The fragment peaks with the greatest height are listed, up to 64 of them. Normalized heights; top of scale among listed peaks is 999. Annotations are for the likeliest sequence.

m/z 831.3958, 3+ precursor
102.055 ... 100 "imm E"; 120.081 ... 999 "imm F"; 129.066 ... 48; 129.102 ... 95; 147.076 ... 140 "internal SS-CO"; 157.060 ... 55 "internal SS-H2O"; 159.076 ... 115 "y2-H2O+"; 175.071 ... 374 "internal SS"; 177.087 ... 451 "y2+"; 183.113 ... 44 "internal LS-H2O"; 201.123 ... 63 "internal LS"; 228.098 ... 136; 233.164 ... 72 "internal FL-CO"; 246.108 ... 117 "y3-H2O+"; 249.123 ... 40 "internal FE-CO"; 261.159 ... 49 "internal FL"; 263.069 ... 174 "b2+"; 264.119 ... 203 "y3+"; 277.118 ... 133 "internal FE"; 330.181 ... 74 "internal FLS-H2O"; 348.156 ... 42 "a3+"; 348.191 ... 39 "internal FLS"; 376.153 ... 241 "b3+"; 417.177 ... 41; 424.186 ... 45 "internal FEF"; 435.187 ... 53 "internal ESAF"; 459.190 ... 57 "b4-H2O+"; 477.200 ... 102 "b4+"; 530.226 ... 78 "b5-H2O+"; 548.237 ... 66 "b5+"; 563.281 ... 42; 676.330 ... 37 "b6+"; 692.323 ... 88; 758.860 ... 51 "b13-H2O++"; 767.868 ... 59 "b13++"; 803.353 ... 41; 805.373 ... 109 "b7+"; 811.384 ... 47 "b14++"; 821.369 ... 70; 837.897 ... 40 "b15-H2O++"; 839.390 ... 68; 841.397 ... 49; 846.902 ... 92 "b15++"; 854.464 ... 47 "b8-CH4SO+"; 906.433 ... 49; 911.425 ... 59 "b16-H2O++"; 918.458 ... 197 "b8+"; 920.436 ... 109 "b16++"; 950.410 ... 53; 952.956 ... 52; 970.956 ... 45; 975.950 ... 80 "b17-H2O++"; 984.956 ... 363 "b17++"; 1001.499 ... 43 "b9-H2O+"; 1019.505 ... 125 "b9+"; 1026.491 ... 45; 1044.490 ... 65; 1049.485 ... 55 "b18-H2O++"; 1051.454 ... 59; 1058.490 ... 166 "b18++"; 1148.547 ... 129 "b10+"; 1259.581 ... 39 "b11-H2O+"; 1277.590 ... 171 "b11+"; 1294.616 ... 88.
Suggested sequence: M[+15.9949]DLTAKELTEEKESAFEFLSSA
Confidence: 99%
Alternatives: none in contention
Modified residues: oxidation on M1 | Molecular formula: C108H170N24O41S | Monoisotopic mass: 2491.1676 Da | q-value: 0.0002 | Taxon: Homo sapiens | Stretches of unproven order: M1-D2, K12-E13, S21-A22

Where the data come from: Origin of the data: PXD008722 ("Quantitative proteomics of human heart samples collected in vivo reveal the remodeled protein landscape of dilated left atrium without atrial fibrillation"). This one is from Homo sapiens. Conditions of this sample: material: right atrium biopsy; clinical group: mitral valve regurgitation; fraction: 11. The protease here was trypsin. MS2 spectra: HCD, acquired on Q Exactive.